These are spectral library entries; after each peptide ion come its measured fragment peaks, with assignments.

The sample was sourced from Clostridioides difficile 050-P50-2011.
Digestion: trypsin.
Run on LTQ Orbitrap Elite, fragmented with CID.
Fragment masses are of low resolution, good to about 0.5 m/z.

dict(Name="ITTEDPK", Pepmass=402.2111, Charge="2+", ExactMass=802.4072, ms2=[(384.4, 1.000), (589.4, 0.446, "y5"), (244.2, 0.433, "y2"), (560.3, 0.415, "b5"), (393.3, 0.288, "prec-H2O 2+"), (215.1, 0.126, "b2"), (524.3, 0.114), (590.4, 0.084, "y5 13C"), (690.4, 0.081, "y6"), (561.3, 0.081, "b5 13C"), (542.3, 0.066, "b5-H2O"), (187.2, 0.059, "a2"), (245.2, 0.037), (385.2, 0.037), (525.4, 0.033), (226.2, 0.032, "y2-H2O"), (142.1, 0.031), (691.5, 0.023, "y6 13C"), (488.4, 0.020, "y4"), (346.1, 0.017), (543.4, 0.017, "b5-H2O 13C"), (298.1, 0.017), (129.1, 0.012), (359.3, 0.012, "y3")])
Reliability: 0.99

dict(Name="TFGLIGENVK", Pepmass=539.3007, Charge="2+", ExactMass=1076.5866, ms2=[(829.5, 1.000, "y8"), (659.4, 0.746, "y6"), (546.3, 0.466, "y5"), (419.2, 0.374, "b4"), (830.5, 0.318, "y8 13C"), (530.1, 0.275, "prec-H2O 2+"), (221.1, 0.267, "a2"), (514.3, 0.261, "b5-H2O"), (442.5, 0.254), (660.4, 0.240, "y6 13C"), (249.2, 0.204, "b2"), (391.2, 0.188, "a4"), (521.4, 0.175), (306.1, 0.171, "b3"), (504.4, 0.135, "a5"), (547.3, 0.119, "y5 13C"), (489.4, 0.106, "y4"), (527.3, 0.093), (515.4, 0.090, "b5-H2O 13C"), (530.9, 0.088), (772.6, 0.082, "y7"), (522.2, 0.076), (508.5, 0.069), (834.6, 0.065), (401.3, 0.061, "b4-H2O"), (669.4, 0.058), (520.6, 0.057), (931.6, 0.055, "b9"), (488.7, 0.054), (443.4, 0.051), (518.1, 0.051), (420.3, 0.050, "b4 13C"), (360.2, 0.049, "y3"), (506.2, 0.049), (528.2, 0.044), (695.8, 0.044), (571.2, 0.043), (307.1, 0.042), (434.2, 0.041), (631.5, 0.040)])
Reliability: 0.99

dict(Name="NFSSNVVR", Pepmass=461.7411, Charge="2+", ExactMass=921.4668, ms2=[(661.4, 1.000, "y6"), (444.3, 0.832), (452.6, 0.652, "prec-H2O 2+"), (234.1, 0.373, "a2"), (262.1, 0.311, "b2"), (453.3, 0.309), (662.4, 0.275, "y6 13C"), (574.4, 0.148, "y5"), (429.9, 0.118), (443.4, 0.105), (404.8, 0.078, "y7 2+"), (204.2, 0.072), (274.2, 0.070, "y2"), (818.5, 0.068), (445.3, 0.066), (175.1, 0.050, "y1"), (217.1, 0.048), (440.7, 0.043), (632.4, 0.043, "b6-NH3"), (435.5, 0.043), (643.2, 0.040), (575.3, 0.036, "y5 13C"), (487.4, 0.036, "y4"), (731.4, 0.033, "b7-NH3"), (235.1, 0.031), (233.2, 0.030), (263.1, 0.030), (417.4, 0.028), (349.2, 0.028, "b3"), (373.3, 0.028, "y3"), (449.7, 0.028), (434.3, 0.027), (426.3, 0.027), (333.2, 0.023), (625.5, 0.023), (261.3, 0.022), (439.8, 0.021), (383.4, 0.021), (418.2, 0.020, "b4-H2O"), (577.5, 0.020)])
Reliability: 0.99

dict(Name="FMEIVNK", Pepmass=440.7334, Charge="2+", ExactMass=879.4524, ms2=[(602.4, 1.000, "y5"), (251.1, 0.347, "a2"), (603.4, 0.263, "y5 13C"), (422.3, 0.256), (431.9, 0.240, "prec-H2O 2+"), (423.3, 0.207), (203.1, 0.206), (279.1, 0.198, "b2"), (473.4, 0.116, "y4"), (652.4, 0.107), (733.4, 0.100, "y6"), (431.1, 0.099), (408.2, 0.097, "b3"), (360.2, 0.079, "y3"), (381.4, 0.070), (539.3, 0.067), (252.1, 0.063), (424.2, 0.061), (405.6, 0.060), (228.1, 0.057), (351.3, 0.053), (521.2, 0.052, "b4"), (734.4, 0.051, "b6"), (600.5, 0.049), (428.4, 0.043), (653.4, 0.042), (409.4, 0.040), (429.3, 0.037), (432.7, 0.036), (280.1, 0.034), (501.4, 0.033), (713.6, 0.032), (540.4, 0.032), (584.4, 0.031, "y5-H2O"), (204.2, 0.031), (337.3, 0.030), (261.2, 0.029), (367.3, 0.029, "y6 2+"), (417.9, 0.028), (575.0, 0.027)])
Reliability: 0.99

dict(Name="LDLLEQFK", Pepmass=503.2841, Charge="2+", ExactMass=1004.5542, ms2=[(777.5, 1.000, "y6"), (551.4, 0.839, "y4"), (664.5, 0.638, "y5"), (485.3, 0.622), (614.1, 0.527), (486.3, 0.476), (494.5, 0.414, "prec-H2O 2+"), (342.3, 0.369, "b3"), (778.5, 0.368, "y6 13C"), (281.1, 0.339), (229.2, 0.312, "b2"), (389.5, 0.256, "y6 2+"), (665.5, 0.221, "y5 13C"), (415.1, 0.207), (487.3, 0.207), (455.4, 0.203, "b4"), (552.3, 0.192, "y4 13C"), (892.6, 0.173, "y7"), (443.3, 0.137), (427.3, 0.127, "a4"), (422.3, 0.124, "y3"), (493.7, 0.122), (437.3, 0.117, "b4-H2O"), (564.9, 0.115), (467.4, 0.113), (475.1, 0.109), (835.5, 0.107), (409.4, 0.106), (491.3, 0.101), (584.4, 0.093, "b5"), (459.4, 0.083), (559.7, 0.082), (859.5, 0.082, "b7"), (341.1, 0.079), (410.3, 0.076), (893.6, 0.073, "y7 13C"), (183.1, 0.072), (428.2, 0.068), (375.3, 0.067), (356.4, 0.062)])
Reliability: 0.99